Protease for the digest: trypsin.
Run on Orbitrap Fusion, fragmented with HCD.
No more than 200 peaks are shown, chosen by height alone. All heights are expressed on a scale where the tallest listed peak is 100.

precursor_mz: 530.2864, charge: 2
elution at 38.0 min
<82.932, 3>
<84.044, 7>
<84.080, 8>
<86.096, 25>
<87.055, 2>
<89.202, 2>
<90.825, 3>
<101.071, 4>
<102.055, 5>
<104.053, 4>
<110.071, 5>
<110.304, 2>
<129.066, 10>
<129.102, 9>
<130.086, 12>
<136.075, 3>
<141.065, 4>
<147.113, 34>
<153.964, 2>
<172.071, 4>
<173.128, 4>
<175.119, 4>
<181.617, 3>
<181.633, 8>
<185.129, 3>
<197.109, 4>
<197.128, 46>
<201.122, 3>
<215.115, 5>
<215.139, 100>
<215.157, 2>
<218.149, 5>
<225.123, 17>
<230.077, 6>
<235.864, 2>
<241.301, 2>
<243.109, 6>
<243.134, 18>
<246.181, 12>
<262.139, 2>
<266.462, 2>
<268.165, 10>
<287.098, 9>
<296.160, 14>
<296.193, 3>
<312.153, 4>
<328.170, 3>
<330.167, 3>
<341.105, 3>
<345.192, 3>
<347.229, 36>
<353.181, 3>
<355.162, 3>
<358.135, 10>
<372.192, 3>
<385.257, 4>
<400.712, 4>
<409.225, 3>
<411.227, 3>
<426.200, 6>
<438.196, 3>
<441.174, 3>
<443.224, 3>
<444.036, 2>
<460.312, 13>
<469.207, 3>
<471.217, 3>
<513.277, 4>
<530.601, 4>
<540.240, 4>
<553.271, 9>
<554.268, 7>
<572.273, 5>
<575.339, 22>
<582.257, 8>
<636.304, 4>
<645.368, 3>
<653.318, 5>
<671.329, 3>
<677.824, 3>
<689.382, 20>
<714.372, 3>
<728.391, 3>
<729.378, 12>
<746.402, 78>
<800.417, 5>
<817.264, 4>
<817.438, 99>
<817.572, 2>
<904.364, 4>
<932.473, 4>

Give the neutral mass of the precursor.
The expression (m/z − 1.00728) × 2 evaluates to 1058.558 Da.

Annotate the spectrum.
- E-H2O immonium, 84.044
- K-NH3 immonium, 84.080
- L/I immonium, 86.096
- N immonium, 87.055
- int(AG-CO), 101.071
- a1, 102.055
- int(AG), 129.066
- y1-H2O, 129.102
- y1-NH3, 130.086
- y1, 147.113
- int(GN), 172.071
- int(TV-CO), 173.128
- int(LA), 185.129
- int(TV), 201.122
- a2, 215.139
- b2-H2O, 225.123
- int(ND), 230.077
- int(AGN), 243.109
- b2, 243.134
- y2, 246.181
- int(GND), 287.098
- b3-H2O, 296.160
- int(DIT-H2O), 312.153
- int(DIT), 330.167
- y6²⁺, 345.192
- y3, 347.229
- b4-H2O, 353.181
- int(AGND), 358.135
- y8-NH3²⁺, 400.712
- y8²⁺, 409.225
- y4, 460.312
- y5, 575.339
- y6, 689.382
- y7-H2O, 728.391
- y7-NH3, 729.378
- y7, 746.402
- y8-NH3, 800.417
- y8, 817.438

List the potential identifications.
* ELAGNDITVK (prob. 0.99)

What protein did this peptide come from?
RAN GTPase-activating protein 1 (RANGAP1, Q9LE82), residues 384 to 393; the same sequence is also encoded elsewhere (other genes: 1).

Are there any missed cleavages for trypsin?
None present.

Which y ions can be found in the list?
y1, y2, y3, y4, y5, y6, y7 and y8.

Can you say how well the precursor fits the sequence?
The theoretical value, m/z 530.2877, yields a relative error of -2.4 ppm.